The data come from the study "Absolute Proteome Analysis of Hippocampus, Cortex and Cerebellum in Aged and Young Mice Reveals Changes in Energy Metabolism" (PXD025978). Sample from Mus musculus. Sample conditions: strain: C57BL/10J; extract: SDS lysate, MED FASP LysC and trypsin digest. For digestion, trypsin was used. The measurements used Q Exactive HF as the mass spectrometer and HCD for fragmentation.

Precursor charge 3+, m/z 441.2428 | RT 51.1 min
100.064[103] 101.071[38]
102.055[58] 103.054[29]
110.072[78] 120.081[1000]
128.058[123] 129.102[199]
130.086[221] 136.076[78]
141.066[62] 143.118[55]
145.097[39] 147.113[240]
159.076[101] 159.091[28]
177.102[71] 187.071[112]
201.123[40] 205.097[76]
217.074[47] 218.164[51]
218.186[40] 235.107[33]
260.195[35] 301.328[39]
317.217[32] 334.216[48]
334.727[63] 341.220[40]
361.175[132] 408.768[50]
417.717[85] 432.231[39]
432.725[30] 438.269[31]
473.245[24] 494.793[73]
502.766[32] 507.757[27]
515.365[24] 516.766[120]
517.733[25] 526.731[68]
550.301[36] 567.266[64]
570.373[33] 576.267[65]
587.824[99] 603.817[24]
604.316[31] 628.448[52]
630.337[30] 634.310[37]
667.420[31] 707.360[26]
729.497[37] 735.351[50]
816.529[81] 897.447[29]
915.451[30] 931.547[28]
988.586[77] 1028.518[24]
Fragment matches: y1 +K (147.113) | y2 +I (260.195) | y4 +RV (515.365) | y5 +I (628.448) | y6 +T (729.497) | y7 +S (816.529) | y7++ (408.768) | y8 +D (931.547) | y9 +G (988.586) | y9++ (494.793) | y11++ +GE (587.824) | b2 +FG (205.097) | y1-H2O (129.102) | y1-NH3 (130.086) | a2 (177.102) | internal GE-CO (159.076) | internal GE (187.071) | imm E (102.055) | imm F (120.081)
Proposed sequence: FGEGDSTIRVIK [very high, 99%]
Mods: none | Chemical formula: C58H96N16O19 | Theoretical neutral mass: 1320.7038 Da | Explained intensity: 55% | Cleavages seen: 10 of 11 | Taxon: Mus musculus | Observed mass: 1320.707 Da